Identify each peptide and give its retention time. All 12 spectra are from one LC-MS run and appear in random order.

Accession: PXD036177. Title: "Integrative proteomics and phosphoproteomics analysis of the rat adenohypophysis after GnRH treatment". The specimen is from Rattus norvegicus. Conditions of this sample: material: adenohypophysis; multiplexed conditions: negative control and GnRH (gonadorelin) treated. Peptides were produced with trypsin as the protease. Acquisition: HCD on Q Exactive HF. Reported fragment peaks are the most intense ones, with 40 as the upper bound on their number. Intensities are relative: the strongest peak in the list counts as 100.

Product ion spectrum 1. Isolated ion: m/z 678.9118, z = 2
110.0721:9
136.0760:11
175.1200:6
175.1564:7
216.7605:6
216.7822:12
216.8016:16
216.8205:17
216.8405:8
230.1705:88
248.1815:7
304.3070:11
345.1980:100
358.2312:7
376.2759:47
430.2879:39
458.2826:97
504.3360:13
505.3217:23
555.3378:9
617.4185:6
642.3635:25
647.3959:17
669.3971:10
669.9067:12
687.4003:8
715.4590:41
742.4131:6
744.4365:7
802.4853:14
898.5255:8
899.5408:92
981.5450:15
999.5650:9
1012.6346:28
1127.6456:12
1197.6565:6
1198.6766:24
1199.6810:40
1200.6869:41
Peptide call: [TMT6plex]-DLPSPIEK[TMT6plex] - 99%
Matched peaks: b1 (345.1980), b2 (458.2826), y6 (899.5408), whole tag (230.1705), y1 (376.2759), y4 (715.4590), a2 (430.2879), y7 (1012.6346), b4 (642.3635), y2 (505.3217), b7 (981.5450), y5 (802.4853), precursor-18(2+) (669.9067), b3 (555.3378), y4(2+) (358.2312)
RT (min): 37.0

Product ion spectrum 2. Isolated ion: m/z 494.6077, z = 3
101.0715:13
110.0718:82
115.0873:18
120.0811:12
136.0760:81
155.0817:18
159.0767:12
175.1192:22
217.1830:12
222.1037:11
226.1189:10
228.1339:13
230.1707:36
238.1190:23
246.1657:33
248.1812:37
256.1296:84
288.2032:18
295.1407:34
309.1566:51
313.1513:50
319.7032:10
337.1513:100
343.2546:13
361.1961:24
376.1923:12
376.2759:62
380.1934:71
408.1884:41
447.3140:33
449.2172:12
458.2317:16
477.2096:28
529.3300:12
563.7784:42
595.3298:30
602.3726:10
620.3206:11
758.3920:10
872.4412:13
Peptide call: [TMT6plex]-TTYYNYAK[TMT6plex] - 98%
Matched peaks: immonium Y (136.0760), y1 (376.2759), whole tag (230.1707), y2 (447.3140), b3 (595.3298), b5 (872.4412), b4 (758.3920)
RT (min): 28.4

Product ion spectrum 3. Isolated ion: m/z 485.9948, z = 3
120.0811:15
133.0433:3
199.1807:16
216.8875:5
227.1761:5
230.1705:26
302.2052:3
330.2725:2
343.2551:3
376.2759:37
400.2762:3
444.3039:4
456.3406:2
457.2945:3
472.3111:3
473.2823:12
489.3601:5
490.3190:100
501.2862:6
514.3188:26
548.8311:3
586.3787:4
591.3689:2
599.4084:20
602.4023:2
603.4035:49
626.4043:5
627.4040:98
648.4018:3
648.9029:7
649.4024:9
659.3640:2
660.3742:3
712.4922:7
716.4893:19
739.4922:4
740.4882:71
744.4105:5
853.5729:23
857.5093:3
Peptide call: [TMT6plex]-GLGGLILINK[TMT6plex] - 99%
Matched peaks: y2 (490.3190), b5 (627.4040), b6 (740.4882), y3 (603.4035), y1 (376.2759), b4 (514.3188), whole tag (230.1705), b7 (853.5729), a5 (599.4084), y4 (716.4893), int. LI-28 (199.1807), a6 (712.4922), int. LI (227.1761), y3-17 (586.3787), b2 (400.2762), y3(2+) (302.2052), y2-18 (472.3111), b3 (457.2945)
RT (min): 48.8

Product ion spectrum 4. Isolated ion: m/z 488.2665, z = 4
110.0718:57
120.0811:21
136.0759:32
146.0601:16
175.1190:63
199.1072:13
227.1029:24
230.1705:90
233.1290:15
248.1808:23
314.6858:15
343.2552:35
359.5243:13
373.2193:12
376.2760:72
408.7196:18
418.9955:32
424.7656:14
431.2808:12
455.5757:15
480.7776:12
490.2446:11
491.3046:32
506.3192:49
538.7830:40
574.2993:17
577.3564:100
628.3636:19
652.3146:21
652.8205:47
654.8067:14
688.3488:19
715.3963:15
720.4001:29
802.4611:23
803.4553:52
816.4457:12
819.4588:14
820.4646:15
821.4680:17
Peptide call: [TMT6plex]-IYAPEAPYTSHDK[TMT6plex] - 99%
Matched peaks: b3 (577.3564), whole tag (230.1705), y1 (376.2760), immonium H (110.0718), b5 (803.4553), b2 (506.3192), y7(2+) (538.7830), b1 (343.2552), y2 (491.3046), immonium Y (136.0759), int. PE (227.1029), y3 (628.3636), y8(2+) (574.2993), y3(2+) (314.6858), y4 (715.3963), int. PE-28 (199.1072), y7(3+) (359.5243), y5 (816.4457)
RT (min): 31.6

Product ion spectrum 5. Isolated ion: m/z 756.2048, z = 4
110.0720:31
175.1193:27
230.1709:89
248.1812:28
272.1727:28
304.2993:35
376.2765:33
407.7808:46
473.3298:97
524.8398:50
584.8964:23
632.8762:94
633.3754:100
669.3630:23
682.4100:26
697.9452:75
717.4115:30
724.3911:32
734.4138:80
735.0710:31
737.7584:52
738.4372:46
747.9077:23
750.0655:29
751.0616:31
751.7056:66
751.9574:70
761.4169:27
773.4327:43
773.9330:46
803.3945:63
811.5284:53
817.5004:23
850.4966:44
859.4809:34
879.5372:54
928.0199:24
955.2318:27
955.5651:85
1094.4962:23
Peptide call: [TMT6plex]-VQK[TMT6plex]PHTDVTYPEK[TMT6plex]PLQPK[TMT6plex] - 99%
Matched peaks: b7(2+) M+1 (633.3754), y2 (473.3298), b7(2+) (632.8762), whole tag (230.1709), y8(2+) (697.9452), precursor-18(4+) M+1 (751.9574), precursor-18(4+) (751.7056), y11(2+) (879.5372), y5 (811.5284), b13(3+) (737.7584), b5(2+) (524.8398), b3(2+) (407.7808), b16(3+) (850.4966), y1 (376.2765), immonium H (110.0720), b8(2+) (682.4100), y6(2+) (584.8964)
RT (min): 30.8

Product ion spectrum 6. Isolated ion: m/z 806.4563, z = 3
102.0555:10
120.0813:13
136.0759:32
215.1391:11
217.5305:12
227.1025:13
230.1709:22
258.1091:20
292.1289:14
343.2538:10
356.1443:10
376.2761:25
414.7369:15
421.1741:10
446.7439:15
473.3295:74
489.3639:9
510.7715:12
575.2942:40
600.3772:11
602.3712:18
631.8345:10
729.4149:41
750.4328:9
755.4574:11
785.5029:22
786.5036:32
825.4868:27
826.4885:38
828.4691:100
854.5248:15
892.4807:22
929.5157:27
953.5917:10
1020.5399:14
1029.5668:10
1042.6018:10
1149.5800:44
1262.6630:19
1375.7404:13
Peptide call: [TMT6plex]-WLAEYQEILLTPEEPK[TMT6plex] - 98%
Matched peaks: y5 (828.4691), y2 (473.3295), b7 (1149.5800), b4 (729.4149), immonium Y (136.0759), y6 (929.5157), y1 (376.2761), b5 (892.4807), whole tag (230.1709), int. QE (258.1091), b8 (1262.6630), y3 (602.3712), y5(2+) (414.7369), int. YQ (292.1289), b6 (1020.5399), b9 (1375.7404), int. PE (227.1025), int. LT (215.1391), b3 (600.3772), int. EYQ (421.1741), immonium E (102.0555), int. PEE (356.1443), y7 (1042.6018)
RT (min): 53.3

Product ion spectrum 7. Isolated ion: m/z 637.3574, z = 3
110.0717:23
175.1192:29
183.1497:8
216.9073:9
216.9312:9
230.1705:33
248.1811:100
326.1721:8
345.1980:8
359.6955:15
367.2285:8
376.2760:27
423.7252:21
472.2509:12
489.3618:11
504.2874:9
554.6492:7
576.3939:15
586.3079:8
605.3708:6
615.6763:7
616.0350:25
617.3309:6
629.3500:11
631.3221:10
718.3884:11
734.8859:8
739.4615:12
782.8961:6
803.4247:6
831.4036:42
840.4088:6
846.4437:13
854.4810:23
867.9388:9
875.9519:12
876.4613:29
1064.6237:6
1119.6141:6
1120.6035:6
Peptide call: [TMT6plex]-HHVDQPIDYSLK[TMT6plex] - 99%
Matched peaks: whole tag (230.1705), y1 (376.2760), immonium H (110.0717), y5 (854.4810), b5(2+) (423.7252), b4(2+) (359.6955), y3 (576.3939), b5 (846.4437), y4 (739.4615), b6(2+) (472.2509), b4 (718.3884), y2 (489.3618), b2 (504.2874), int. PID (326.1721), b8(2+) (586.3079), b1 (367.2285), y7 (1064.6237)
RT (min): 26.7

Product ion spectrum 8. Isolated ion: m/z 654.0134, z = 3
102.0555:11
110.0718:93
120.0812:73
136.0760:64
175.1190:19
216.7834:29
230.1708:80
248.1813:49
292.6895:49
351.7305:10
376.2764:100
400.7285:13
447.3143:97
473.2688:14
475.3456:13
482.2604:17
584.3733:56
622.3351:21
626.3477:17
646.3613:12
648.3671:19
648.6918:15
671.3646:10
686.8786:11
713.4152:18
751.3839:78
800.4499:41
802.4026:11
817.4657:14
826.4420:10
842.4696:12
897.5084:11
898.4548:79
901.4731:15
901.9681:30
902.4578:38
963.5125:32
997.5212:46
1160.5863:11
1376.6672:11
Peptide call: [TMT6plex]-TYGAEFVYSEHAK[TMT6plex] - 99%
Matched peaks: y1 (376.2764), y2 (447.3143), immonium H (110.0718), whole tag (230.1708), b6 (898.4548), b5 (751.3839), immonium F (120.0812), immonium Y (136.0760), y3 (584.3733), y3(2+) (292.6895), b7 (997.5212), y5 (800.4499), y6 (963.5125), y4 (713.4152), y6(2+) (482.2604), y5(2+) (400.7285), immonium E (102.0555), b10 (1376.6672), b8 (1160.5863)
RT (min): 33.2

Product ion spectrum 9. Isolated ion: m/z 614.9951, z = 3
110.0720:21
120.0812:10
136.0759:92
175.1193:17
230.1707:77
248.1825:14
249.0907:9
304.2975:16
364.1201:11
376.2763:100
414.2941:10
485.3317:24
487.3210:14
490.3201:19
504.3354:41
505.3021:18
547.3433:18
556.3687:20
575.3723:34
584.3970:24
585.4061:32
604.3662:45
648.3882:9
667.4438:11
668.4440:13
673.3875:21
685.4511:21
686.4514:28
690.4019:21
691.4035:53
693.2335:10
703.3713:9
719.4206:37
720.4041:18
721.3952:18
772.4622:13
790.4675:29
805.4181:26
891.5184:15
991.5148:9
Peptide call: [TMT6plex]-FQVSVTM[Oxidation]DDAQK[TMT6plex] - 99%
Matched peaks: y1 (376.2763), whole tag (230.1707), b4 (691.4035), b3 (604.3662), y2 (504.3354), y3 (575.3723), b5 (790.4675), y5 (805.4181), b4-18 (673.3875), y4 (690.4019), b2 (505.3021), b6 (891.5184), b5-18 (772.4622), int. TM[Oxidation]D (364.1201), immonium F (120.0812), int. TM[Oxidation] (249.0907)
RT (min): 36.0

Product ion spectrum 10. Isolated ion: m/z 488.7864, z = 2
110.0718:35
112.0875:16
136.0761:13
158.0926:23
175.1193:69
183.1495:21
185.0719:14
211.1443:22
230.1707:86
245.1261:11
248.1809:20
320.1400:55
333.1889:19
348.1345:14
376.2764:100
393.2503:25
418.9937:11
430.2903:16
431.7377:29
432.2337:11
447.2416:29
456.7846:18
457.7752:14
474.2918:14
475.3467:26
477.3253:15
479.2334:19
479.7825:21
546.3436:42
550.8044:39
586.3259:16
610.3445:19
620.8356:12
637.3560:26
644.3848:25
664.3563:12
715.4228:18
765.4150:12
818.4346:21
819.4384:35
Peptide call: [TMT6plex]-ALTEASR - 85%; [TMT6plex]-VDLSASR - 10%
The evidence is split between these peptides.
Matched peaks (first sequence): whole tag (230.1707), y1 (175.1193), b4 (644.3848), y1-17 (158.0926), precursor-18(2+) (479.7825), y3 (333.1889), b5 (715.4228), immonium R-17 (112.0875), y2-17 (245.1261)
RT (min): 14.4

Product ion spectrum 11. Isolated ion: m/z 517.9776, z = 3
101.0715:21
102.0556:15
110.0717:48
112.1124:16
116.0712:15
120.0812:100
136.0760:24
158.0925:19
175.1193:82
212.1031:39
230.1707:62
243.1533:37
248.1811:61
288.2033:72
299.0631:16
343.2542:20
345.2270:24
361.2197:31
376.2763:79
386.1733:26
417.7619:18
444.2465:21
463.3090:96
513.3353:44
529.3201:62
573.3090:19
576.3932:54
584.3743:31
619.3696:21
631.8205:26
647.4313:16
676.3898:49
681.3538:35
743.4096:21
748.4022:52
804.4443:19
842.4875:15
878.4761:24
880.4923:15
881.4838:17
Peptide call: [TMT6plex]-VEAFQTAISK[TMT6plex] - 99%
Matched peaks: immonium F (120.0812), y2 (463.3090), y1 (376.2763), b3 (529.3201), whole tag (230.1707), y3 (576.3932), b4 (676.3898), immonium Q (101.0715), b5 (804.4443), y4 (647.4313), immonium E (102.0556)
RT (min): 42.0

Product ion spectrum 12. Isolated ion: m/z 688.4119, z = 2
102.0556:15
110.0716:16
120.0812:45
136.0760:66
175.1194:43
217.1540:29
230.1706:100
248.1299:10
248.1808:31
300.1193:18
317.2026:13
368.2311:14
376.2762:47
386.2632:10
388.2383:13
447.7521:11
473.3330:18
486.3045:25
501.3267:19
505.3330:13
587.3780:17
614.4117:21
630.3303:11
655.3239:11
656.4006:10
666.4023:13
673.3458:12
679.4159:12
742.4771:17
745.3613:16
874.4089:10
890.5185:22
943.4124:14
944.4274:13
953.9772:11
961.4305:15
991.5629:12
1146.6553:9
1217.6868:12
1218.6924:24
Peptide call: [TMT6plex]-SALLEEQK[TMT6plex] - 90%
Matched peaks: whole tag (230.1706), y1 (376.2762), b4 (614.4117), b3 (501.3267), a3 (473.3330), immonium E (102.0556), b2 (388.2383), b1 (317.2026), precursor-18(2+) (679.4159)
RT (min): 46.5